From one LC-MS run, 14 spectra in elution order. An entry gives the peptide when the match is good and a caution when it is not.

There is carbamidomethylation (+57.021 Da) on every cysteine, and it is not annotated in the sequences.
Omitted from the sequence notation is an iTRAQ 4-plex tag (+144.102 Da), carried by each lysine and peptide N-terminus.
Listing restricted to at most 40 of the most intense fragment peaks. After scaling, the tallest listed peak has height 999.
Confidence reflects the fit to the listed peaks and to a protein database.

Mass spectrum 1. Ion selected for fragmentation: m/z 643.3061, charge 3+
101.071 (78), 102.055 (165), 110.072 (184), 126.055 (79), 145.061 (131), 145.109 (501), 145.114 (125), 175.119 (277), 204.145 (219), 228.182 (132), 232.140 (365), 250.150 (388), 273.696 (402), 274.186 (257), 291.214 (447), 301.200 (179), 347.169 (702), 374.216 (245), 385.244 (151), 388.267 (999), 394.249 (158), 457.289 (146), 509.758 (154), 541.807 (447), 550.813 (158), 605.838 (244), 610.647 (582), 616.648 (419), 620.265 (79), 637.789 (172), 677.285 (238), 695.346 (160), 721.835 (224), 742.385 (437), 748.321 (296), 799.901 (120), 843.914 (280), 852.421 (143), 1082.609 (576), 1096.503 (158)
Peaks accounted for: y2 388.27, y9-H3PO4 1082.61, whole tag 145.11, y1 291.21, y9-H3PO4(2+) 541.81, y14-H3PO4(2+) 742.39, b1 232.14, y1-NH3 274.19, y11-H3PO4(2+) 605.84, a1 204.15, E immonium 102.06, y6-H3PO4(2+) 385.24, y3-H3PO4 457.29
Best hit: SNGSEGAPSEGRVS(ph)PK via the M+1 peak [tentative] / SNGSEGAPS(ph)EGRVSPK via the M+1 peak [doubtful]

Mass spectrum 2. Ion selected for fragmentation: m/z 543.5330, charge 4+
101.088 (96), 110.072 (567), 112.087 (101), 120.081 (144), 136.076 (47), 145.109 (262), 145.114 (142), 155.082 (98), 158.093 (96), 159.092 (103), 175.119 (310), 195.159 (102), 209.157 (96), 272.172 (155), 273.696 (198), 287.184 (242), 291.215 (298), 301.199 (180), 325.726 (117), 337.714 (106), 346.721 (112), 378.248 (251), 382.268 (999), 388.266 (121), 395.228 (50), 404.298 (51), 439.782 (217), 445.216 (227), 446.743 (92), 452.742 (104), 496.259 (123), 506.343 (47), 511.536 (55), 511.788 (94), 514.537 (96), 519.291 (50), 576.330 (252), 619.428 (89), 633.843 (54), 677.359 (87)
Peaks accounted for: y4(2+) 382.27, y1 291.22, whole tag 145.11, y8(2+) 576.33, y2 378.25, b3-H3PO4(2+) 287.18, y5(2+) 439.78, F immonium 120.08, y3(2+) 325.73, b1(2+) 209.16, y10(2+) 677.36, y9(2+) 633.84
Best hit: KS(ph)SFSN(deam)SADDIKSK [leaning] / KSS(ph)FSNSADDIKSK via the M+1 peak [doubtful]

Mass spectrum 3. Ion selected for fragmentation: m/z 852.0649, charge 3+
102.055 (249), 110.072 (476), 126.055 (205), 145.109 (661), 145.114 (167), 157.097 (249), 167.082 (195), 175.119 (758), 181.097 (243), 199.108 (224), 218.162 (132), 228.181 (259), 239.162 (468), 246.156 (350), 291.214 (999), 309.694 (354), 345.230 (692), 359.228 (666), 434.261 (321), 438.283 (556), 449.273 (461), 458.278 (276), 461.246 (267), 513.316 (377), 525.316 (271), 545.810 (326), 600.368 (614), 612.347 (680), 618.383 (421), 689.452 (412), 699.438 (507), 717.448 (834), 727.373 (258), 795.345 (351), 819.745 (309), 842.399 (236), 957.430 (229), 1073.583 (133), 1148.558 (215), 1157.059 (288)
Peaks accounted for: y1 291.21, b4 717.45, y4 612.35, b4(2+) 359.23, whole tag 145.11, b3-H2O 600.37, y2 438.28, b4-H2O 699.44, b6-H3PO4(2+) 449.27, b3 618.38, a4 689.45, b3(2+) 309.69, y3 525.32, y5 727.37, E immonium 102.06, y6 842.40, y7 957.43
Best hit: NKSVPT(ph)VDSGNEDDDSSFK via the M+1 peak [tentative] / NKSVPTVDS(ph)GNEDDDSSFK via the M+1 peak [tentative]

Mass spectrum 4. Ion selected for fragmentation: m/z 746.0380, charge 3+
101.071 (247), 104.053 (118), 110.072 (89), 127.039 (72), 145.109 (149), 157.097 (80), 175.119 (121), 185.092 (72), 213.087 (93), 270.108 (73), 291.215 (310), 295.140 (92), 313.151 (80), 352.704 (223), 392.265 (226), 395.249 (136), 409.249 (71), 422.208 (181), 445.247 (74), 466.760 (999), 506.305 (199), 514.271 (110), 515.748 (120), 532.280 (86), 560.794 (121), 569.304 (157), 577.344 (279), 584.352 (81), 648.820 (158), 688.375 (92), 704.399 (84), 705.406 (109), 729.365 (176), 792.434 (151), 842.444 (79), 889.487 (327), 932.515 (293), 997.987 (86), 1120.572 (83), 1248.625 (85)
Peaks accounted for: b6-H3PO4(2+) 466.76, y7 889.49, y1 291.22, b6-H3PO4 932.52, y4 577.34, Q immonium 101.07, y2 392.27, b4-H3PO4(2+) 352.70, y3 506.31, y6 792.43, whole tag 145.11, b8-H3PO4(2+) 560.79, b6(2+) 515.75, M immonium 104.05, y5 705.41, int. QPS-H2O 295.14, y5-NH3 688.38, b7-H3PO4(2+) 532.28, b9-H3PO4 1248.63, b4-H3PO4 704.40, b8-H3PO4 1120.57, int. PS-CO 157.10, int. QPS 313.15, y7(2+) 445.25, int. PS 185.09, b5-H3PO4(2+) 409.25
Best hit: KSMS(ph)LDMGQPSQANTK via the M+1 peak [leaning] / KS(ph)MSLDMGQPSQANTK via the M+1 peak [doubtful]

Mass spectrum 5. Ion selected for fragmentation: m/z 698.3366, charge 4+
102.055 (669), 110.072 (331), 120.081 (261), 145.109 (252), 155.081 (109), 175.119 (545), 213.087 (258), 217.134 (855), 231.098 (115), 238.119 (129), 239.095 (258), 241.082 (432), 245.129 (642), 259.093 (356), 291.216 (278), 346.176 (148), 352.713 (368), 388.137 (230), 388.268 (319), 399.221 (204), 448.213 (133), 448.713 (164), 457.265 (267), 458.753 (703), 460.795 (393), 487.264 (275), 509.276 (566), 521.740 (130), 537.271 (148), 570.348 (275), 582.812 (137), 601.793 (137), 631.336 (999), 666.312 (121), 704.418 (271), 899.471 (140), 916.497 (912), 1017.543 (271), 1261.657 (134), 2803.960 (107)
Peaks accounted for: y9(2+) 631.34, y6 916.50, int. PF-CO 217.13, y6(2+) 458.75, E immonium 102.06, int. PF 245.13, y7(2+) 509.28, y1 175.12, int. EE-H2O 241.08, y4(2+) 352.71, int. EE 259.09, b4-H3PO4 570.35, y4 704.42, y7 1017.54, b3-H3PO4 457.27, F immonium 120.08, int. PD 213.09, whole tag 145.11, int. EEE 388.14, b7-H2O(2+) iso1 448.71, int. PFT 346.18, b9-H3PO4(2+) 537.27, y6-NH3 899.47, y8(2+) 582.81, b10-H3PO4(2+) 601.79, y9 1261.66, b7-H2O(2+) 448.21, b8(2+) 521.74, b11-H3PO4(2+) 666.31, int. TE 231.10
Best hit: RSS(ph)ISGTEEEEVPFTPDEQKR via the M+1 peak [doubtful] / RS(ph)SISGTEEEEVPFTPDEQKR via the M+1 peak [doubtful] / RSSIS(ph)GTEEEEVPFTPDEQKR via the M+1 peak [doubtful]

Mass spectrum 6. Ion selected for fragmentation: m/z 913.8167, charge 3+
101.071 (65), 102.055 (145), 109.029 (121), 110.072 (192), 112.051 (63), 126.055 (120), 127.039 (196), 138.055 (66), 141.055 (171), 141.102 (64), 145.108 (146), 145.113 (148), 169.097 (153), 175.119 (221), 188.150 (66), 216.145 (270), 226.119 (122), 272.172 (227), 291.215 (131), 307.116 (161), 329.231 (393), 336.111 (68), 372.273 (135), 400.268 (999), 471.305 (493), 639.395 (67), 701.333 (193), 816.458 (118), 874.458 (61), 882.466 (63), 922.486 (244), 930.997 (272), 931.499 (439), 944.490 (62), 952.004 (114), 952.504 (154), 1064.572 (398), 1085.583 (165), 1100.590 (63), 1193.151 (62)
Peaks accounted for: b3 400.27, b4 471.31, b2 329.23, b1 216.15, y1 175.12, y21-H3PO4(2+) 1085.58, y18-H3PO4(2+) iso1 952.50, whole tag 145.11, E immonium 102.06, a3 372.27, int. APG 226.12, y18-H3PO4(2+) 952.00, b6 639.40, a1 188.15, Q immonium 101.07
Best hit: ALAAPAVPPAPGPPGPRS(ph)PQREPQR via the M+1 peak [fairly confident]

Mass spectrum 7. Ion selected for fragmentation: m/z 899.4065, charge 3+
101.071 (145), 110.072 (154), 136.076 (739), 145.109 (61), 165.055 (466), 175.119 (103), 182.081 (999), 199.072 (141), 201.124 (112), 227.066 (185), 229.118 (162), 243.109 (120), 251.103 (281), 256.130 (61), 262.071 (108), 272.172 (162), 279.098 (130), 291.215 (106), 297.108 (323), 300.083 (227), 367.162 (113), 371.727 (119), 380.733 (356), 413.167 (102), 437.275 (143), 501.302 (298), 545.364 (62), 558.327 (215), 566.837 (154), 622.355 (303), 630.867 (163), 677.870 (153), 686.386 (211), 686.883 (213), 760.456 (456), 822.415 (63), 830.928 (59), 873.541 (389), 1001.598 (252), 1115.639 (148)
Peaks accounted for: y1 182.08, Y immonium 136.08, b4 760.46, b5 873.54, b4(2+) 380.73, y2 297.11, b8(2+) 622.36, b6(2+) 501.30, b6 1001.60, b7(2+) 558.33, b9(2+) iso1 686.88, b9(2+) 686.39, int. DL 229.12, b9-NH3(2+) 677.87, b7 1115.64, Q immonium 101.07, b5(2+) 437.28, y2-H2O 279.10, int. QN 243.11, b4-H2O(2+) 371.73, int. DL-CO 201.12, b12-NH3(2+) 822.42, b2 545.36, whole tag 145.11, b12(2+) 830.93
Best hit: KQSQIQNQQSSDLDS(ph)DVEDY via the M+1 peak [fairly confident] / KQSQIQNQQSS(ph)DLDSDVEDY via the M+1 peak [doubtful] / KQSQIQNQQS(ph)SDLDSDVEDY via the M+1 peak [doubtful]

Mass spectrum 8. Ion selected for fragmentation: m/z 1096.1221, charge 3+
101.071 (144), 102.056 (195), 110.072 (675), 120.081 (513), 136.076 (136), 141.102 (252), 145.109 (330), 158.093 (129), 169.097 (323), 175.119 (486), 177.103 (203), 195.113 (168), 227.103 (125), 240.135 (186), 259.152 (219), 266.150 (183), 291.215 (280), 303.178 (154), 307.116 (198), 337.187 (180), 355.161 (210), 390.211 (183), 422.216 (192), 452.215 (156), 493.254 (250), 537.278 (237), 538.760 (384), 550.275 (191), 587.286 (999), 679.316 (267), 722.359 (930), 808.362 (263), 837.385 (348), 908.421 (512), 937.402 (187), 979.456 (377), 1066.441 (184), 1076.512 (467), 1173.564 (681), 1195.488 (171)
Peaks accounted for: y12(2+) 587.29, y7 722.36, y12 1173.56, F immonium 120.08, y9 908.42, y1 175.12, y11 1076.51, y11(2+) 538.76, y10 979.46, y8 837.39, whole tag 145.11, int. PA 169.10, b5 679.32, b6 808.36, int. PA-CO 141.10, b3 493.25, y5 537.28, b1 259.15, int. PAAD 355.16, E immonium 102.06, b2 422.22, b4 550.28, b7 937.40, int. PAA 240.14, b8 1066.44, int. PPA 266.15, y4 390.21, int. PPAA 337.19, b9 1195.49, int. PP 195.11, int. PPAAD 452.22, y3 303.18, Q immonium 101.07, Y immonium 136.08, y1-NH3 158.09, int. EP 227.10
Best hit: NYAGEEEEEGS(ph)GSSEGFEPPAADGQFSGAR via the M+1 peak [doubtful] / NYAGEEEEEGSGSS(ph)EGFEPPAADGQFSGAR via the M+1 peak [doubtful] / NYAGEEEEEGSGS(ph)SEGFEPPAADGQFSGAR via the M+1 peak [doubtful]

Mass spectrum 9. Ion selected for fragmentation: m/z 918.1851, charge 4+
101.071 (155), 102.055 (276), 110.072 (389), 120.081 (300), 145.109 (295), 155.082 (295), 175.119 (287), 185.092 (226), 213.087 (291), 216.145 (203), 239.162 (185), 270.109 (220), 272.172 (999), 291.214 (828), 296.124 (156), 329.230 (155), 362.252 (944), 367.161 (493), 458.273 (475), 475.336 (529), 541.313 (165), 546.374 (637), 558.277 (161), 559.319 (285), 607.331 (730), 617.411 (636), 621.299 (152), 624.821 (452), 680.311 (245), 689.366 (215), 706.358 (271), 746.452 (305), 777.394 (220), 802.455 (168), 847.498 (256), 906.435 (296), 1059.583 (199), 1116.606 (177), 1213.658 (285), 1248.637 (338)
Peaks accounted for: y2 362.25, y1 291.21, y11(2+) 607.33, y4 546.37, y5 617.41, y3 475.34, int. PGPD 367.16, b3 458.27, H immonium 110.07, y6 746.45, b7 906.44, int. PG 155.08, whole tag 145.11, int. PD 213.09, b4 559.32, y11 1213.66, E immonium 102.06, b5 706.36, y7 847.50, int. PS 185.09, int. GPD 270.11, b6 777.39, b1 216.15, y9 1059.58, y10 1116.61, b4-H2O 541.31, b2 329.23, Q immonium 101.07
Best hit: ALETM(ox)AEQTTDVVHS(ph)PSTDTTPGPDTEAALAK via the M+1 peak [tentative] / ALETM(ox)AEQT(ph)TDVVHSPSTDTTPGPDTEAALAK via the M+1 peak [doubtful] / ALETM(ox)AEQTTDVVHSPSTDTT(ph)PGPDTEAALAK via the M+1 peak [doubtful] / ALETM(ox)AEQTTDVVHSPS(ph)TDTTPGPDTEAALAK via the M+1 peak [doubtful]

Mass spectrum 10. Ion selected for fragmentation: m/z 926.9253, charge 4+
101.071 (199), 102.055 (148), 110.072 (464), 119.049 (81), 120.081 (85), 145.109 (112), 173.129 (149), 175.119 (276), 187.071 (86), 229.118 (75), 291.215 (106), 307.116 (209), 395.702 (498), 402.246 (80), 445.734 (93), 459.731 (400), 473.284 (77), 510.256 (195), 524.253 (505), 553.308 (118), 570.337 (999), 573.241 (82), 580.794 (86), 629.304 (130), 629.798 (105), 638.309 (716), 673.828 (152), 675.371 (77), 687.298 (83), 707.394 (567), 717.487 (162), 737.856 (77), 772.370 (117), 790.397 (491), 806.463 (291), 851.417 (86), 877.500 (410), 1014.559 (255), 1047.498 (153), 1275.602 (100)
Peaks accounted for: y5 570.34, b10-H3PO4(2+) 638.31, y6 707.39, b8-H3PO4(2+) 524.25, b6-H3PO4(2+) 395.70, b6-H3PO4 790.40, H immonium 110.07, y8 877.50, b7-H3PO4(2+) 459.73, y7 806.46, y1 175.12, y9 1014.56, Q immonium 101.07, b8-H3PO4 1047.50, b11-H3PO4(2+) 673.83, E immonium 102.06, y5-NH3 553.31, whole tag 145.11, b10-H3PO4 1275.60, y15(2+) 851.42, int. DA 187.07, b9-H3PO4(2+) 580.79, F immonium 120.08, b10(2+) 687.30, b8(2+) 573.24, y3 402.25, b12-H3PO4(2+) 737.86, y4 473.28, b5-H3PO4 675.37, int. LD 229.12
Best hit: RGTFS(ph)DQELDAQSLDDEDDSLQHAVHPALNR via the M+1 peak [tentative] / RGT(ph)FSDQELDAQSLDDEDDSLQHAVHPALNR via the M+1 peak [doubtful]

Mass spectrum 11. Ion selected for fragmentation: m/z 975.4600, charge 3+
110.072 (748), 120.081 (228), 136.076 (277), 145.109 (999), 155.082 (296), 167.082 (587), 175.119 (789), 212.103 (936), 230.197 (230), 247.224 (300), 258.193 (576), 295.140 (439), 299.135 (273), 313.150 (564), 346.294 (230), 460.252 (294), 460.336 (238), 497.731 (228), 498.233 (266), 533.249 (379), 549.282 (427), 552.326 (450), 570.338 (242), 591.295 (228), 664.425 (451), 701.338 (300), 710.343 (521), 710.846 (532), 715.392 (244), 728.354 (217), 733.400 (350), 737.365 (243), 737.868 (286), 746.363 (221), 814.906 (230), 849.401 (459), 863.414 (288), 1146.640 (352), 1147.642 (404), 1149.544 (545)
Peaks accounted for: whole tag 145.11, int. GPG 212.10, y1 175.12, H immonium 110.07, b1 258.19, int. PNT 313.15, y11 1149.54, y7 849.40, b4-H2O 552.33, int. PNT-H2O 295.14, y5 549.28, b5 733.40, y15(2+) iso1 737.87, Y immonium 136.08, b5-H2O 715.39, y15(2+) 737.37, b4 570.34, a1 230.20
Best hit: LPNTYPNS(ph)PSPGPGGLGGSVHYATMAR via the M+2 peak [tentative] / LPNTYPN(deam)S(ph)PSPGPGGLGGSVHYATMAR via the M+1 peak [doubtful] / LPNTYPNSPS(ph)PGPGGLGGSVHYATMAR via the M+2 peak [doubtful]

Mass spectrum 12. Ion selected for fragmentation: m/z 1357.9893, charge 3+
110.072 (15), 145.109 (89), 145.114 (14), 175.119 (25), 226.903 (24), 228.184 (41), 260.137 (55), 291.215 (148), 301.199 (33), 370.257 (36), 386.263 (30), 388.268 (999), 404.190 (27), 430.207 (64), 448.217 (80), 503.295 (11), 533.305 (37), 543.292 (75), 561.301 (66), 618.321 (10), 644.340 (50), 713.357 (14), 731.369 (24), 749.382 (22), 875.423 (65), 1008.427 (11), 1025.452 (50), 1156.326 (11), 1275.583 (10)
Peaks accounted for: y2 388.27, y1 291.22, whole tag 145.11, b3 448.22, b4-H2O 543.29, b4 561.30, b8-H3PO4 875.42, b3-H2O 430.21, b1 260.14, b5-H2O 644.34, a4 533.31, y2-H2O 370.26, b6-H2O 731.37, b6 749.38, y3 503.30, b12-H3PO4 1275.58
Best hit: DTSLTSGS(ph)PTSDLGQTWNNSKLPGEDQN(deam)GLVDPK [doubtful] / DTSLTSGS(ph)PTSDLGQTWNNSKLPGEDQNGLVDPK via the M+1 peak [doubtful] / DTSLTSGS(ph)PTSDLGQTWNN(deam)SKLPGEDQNGLVDPK [doubtful] / DTSLTSGS(ph)PTSDLGQTWN(deam)NSKLPGEDQNGLVDPK [doubtful]

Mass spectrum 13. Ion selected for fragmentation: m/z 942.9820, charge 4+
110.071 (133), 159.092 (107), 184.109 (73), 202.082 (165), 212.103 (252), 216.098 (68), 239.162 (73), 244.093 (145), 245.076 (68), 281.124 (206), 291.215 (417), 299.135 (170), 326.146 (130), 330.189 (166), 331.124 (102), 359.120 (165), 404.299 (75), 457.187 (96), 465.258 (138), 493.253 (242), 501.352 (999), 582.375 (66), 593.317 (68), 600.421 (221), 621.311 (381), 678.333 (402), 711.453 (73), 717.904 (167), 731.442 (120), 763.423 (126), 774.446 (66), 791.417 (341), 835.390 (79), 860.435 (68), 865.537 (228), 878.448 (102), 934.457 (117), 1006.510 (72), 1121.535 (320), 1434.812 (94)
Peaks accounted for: y3 501.35, y1 291.22, b5 678.33, b4 621.31, b6 791.42, b9 1121.54, int. PN 212.10, b3 493.25, y6 865.54, y4 600.42, int. PNS-H2O 281.12, int. PNS 299.14, b2 330.19, int. NS 202.08, int. DQD 359.12, int. QD 244.09, a3 465.26, H immonium 110.07, int. PNN 326.15, a6 763.42, b7 878.45, int. SQD 331.12, y2 404.30, int. PN-CO 184.11, y5-NH3 711.45, b8 1006.51, int. SQ 216.10, b7-H2O 860.44, a4 593.32
Best hit: GQYQGLSQDPNSLSNLDQDLPNNM(ox)IHQVPIK via the M+1 peak [tentative] / GQYQGLSQDP(ox)NSLSNLDQDLPNNMIHQVPIK via the M+1 peak [doubtful]

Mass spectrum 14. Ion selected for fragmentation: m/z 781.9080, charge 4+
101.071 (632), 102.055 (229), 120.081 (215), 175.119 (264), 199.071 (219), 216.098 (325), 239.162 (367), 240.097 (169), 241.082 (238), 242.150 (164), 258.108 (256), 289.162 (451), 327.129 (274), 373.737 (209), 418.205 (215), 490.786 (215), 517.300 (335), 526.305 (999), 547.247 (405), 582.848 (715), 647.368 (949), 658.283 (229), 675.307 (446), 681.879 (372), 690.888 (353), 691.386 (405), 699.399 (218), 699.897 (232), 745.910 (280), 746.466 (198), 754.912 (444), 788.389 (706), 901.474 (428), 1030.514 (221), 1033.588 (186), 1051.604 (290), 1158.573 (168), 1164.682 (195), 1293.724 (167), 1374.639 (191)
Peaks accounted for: b7(2+) 526.31, b9(2+) 647.37, b8(2+) 582.85, y6 788.39, Q immonium 101.07, y2 289.16, y5 675.31, b11(2+) 754.91, y7 901.47, y4 547.25, b10(2+) iso1 691.39, b10-H2O(2+) 681.88, b10(2+) 690.89, b7-H2O(2+) 517.30, int. SQ 216.10, b7 1051.60, b11-H2O(2+) 745.91, y1 175.12, int. QE 258.11, E immonium 102.06, y5-NH3 658.28, y8 1030.51, b6(2+) 490.79, F immonium 120.08, y3 418.21, b4(2+) 373.74, b4 746.47, b8 1164.68, y11 1374.64, b7-H2O 1033.59, int. QE-H2O 240.10, y9 1158.57, b9 1293.72, int. QL 242.15
Best hit: LTKDFSALESQLQDTQELLQEENR via the M+1 peak [fairly confident]

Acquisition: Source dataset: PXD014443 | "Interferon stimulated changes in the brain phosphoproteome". Sample from Mus musculus. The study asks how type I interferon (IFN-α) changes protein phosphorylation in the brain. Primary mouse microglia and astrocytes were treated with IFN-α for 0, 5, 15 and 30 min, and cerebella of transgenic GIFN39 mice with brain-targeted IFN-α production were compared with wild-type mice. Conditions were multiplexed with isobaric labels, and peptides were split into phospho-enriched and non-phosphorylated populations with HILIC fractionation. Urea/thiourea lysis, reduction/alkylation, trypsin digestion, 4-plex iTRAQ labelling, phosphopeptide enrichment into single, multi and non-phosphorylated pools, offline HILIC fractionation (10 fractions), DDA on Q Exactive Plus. Sample details: material: primary astrocytes; extract: singly phosphorylated peptides; fraction: 2. Proteins were proteolysed with trypsin.